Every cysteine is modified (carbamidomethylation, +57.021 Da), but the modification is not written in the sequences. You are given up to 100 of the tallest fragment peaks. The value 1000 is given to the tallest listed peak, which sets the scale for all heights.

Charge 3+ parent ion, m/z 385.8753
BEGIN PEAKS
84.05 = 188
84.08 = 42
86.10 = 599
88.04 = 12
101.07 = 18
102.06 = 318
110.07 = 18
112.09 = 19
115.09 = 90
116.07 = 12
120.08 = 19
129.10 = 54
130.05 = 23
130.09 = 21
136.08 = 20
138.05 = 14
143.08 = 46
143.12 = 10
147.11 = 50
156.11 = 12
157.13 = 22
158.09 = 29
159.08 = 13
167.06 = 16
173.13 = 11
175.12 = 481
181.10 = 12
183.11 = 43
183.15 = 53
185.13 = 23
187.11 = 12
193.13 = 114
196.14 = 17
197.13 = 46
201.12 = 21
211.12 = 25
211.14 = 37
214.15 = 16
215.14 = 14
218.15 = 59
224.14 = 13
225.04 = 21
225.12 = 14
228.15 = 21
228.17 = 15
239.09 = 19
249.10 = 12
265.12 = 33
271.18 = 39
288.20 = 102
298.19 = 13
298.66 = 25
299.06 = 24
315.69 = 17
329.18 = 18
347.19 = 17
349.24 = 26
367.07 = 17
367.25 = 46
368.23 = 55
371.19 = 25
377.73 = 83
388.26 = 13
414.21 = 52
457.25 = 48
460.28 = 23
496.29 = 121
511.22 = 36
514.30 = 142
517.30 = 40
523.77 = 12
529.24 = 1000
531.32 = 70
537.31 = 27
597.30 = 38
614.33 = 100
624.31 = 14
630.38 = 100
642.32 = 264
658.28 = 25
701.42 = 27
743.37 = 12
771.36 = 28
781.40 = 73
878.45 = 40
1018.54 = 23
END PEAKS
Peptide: ARGEDIEPLR
Match confidence: 99%
Mods: none
Molecular formula: C48H82N16O17
Precursor error: -0.3 ppm
Intensity explained: 70%
Cleavages seen: 7 of 9
From protein: Serine--tRNA ligase (serS, A0A7H8UIK7)
Protein positions: 63-72
Species: Enterobacter cloacae
Precursor neutral mass: 1154.604 Da
Ion assignments: 529.24 (b5), 86.10 (Imm-L/I), 175.12 (y1), 102.06 (Imm-E), 642.32 (b6), 84.05 (Imm-E-H2O), 514.30 (y4), 496.29 (y4-H2O), 193.13 (y3^2), 288.20 (y2), 614.33 (a6), 368.23 (y3-NH3), 183.15 (PL-CO internal), 414.21 (b4), 367.25 (y3-H2O), 271.18 (y2-NH3), 211.14 (PL internal), 511.22 (b5-H2O), 265.12 (b5^2), 158.09 (y1-NH3), 771.36 (b7), 211.12 (b2-NH3), 228.15 (b2), 112.09 (Imm-R-NH3), 624.31 (b6-H2O), 88.04 (Imm-D), 743.37 (a7)

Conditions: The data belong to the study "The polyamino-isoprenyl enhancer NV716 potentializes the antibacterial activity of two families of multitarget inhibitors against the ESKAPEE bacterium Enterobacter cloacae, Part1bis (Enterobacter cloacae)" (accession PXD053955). Species sampled: Enterobacter cloacae. The sample: strain: ATCC 23355; material: cell lysate; extract: streptavidin enrichment of click-labelled proteins. For digestion, trypsin was used. Analysis was carried out on Q Exactive Plus. Multiply charged fragments may be listed at their singly charged m/z, since the data were charge-deconvoluted.